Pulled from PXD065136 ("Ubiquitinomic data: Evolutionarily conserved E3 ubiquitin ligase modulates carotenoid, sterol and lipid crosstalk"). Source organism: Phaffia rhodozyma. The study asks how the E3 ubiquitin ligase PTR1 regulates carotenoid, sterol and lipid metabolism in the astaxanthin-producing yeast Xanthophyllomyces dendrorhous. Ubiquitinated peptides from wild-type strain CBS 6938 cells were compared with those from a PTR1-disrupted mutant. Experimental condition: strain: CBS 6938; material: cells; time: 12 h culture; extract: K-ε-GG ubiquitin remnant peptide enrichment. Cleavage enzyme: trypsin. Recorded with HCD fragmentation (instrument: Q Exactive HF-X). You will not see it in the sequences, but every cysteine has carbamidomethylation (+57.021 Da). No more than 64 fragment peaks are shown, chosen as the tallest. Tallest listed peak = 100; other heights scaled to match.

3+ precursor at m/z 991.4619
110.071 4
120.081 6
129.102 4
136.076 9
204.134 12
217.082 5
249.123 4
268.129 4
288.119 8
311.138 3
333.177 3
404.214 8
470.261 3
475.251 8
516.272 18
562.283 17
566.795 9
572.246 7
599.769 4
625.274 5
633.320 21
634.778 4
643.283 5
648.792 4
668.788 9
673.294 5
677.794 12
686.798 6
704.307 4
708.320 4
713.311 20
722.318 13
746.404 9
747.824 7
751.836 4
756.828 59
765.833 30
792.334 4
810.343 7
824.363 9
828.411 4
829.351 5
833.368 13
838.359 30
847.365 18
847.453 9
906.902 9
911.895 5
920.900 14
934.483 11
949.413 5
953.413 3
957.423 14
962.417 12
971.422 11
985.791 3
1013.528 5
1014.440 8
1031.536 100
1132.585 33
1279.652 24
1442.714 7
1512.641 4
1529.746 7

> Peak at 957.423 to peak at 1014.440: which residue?
The two peaks differ by 57.017; this matches glycine (G), residue mass 57.021.

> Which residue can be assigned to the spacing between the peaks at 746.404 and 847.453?
The separation is 101.049, consistent with threonine (T) at residue mass 101.048.

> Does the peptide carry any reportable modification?
The answer is no.

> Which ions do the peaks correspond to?
m/z 204.13: y2
m/z 333.18: y3
m/z 404.21: y4
m/z 475.25: y5
m/z 562.28: y6
m/z 633.32: y7
m/z 746.40: y8
m/z 847.45: y9
m/z 934.48: y10
m/z 1031.54: y11
m/z 516.27: y11²⁺
m/z 1132.59: y12
m/z 566.80: y12²⁺
m/z 1279.65: y13
m/z 1442.71: y14
m/z 1529.75: y15
m/z 217.08: b2
m/z 288.12: b3
m/z 572.25: b5
m/z 673.29: b6
m/z 957.42: b8
m/z 1014.44: b9
m/z 599.77: b11²⁺
m/z 643.28: b12²⁺
m/z 686.80: b13²⁺
m/z 722.32: b14²⁺
m/z 765.83: b15²⁺
m/z 847.37: b16²⁺
m/z 920.90: b17²⁺
m/z 971.42: b18²⁺
m/z 129.10: y1-H2O
m/z 1013.53: y11-H2O
m/z 677.79: b13-H2O²⁺
m/z 713.31: b14-H2O²⁺
m/z 1512.64: b15-H2O
m/z 756.83: b15-H2O²⁺
m/z 838.36: b16-H2O²⁺
m/z 911.90: b17-H2O²⁺
m/z 962.42: b18-H2O²⁺
m/z 985.79: precursor-NH3³⁺
m/z 249.12: internal-FT
m/z 311.14: internal-YF
m/z 470.26: internal-PSTIA
m/z 110.07: imm(H)
m/z 120.08: imm(F)
m/z 136.08: imm(Y)

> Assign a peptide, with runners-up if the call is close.
TDAFHTHFGPSSSASYFTPSTIASAAEGK (prob. 99%)

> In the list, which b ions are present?
b2, b3, b5, b6, b8, b9, b11, b12, b13, b14, b15, b16, b17 and b18.

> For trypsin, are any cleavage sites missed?
No, none.

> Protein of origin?
U3 small nucleolar RNA-associated protein 25 (A0A0F7SEM3), residues 130 to 158.

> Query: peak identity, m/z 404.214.
The peak at m/z 404.214 is assigned to y4, which represents the last 4 residues (AEGK), charge 1+.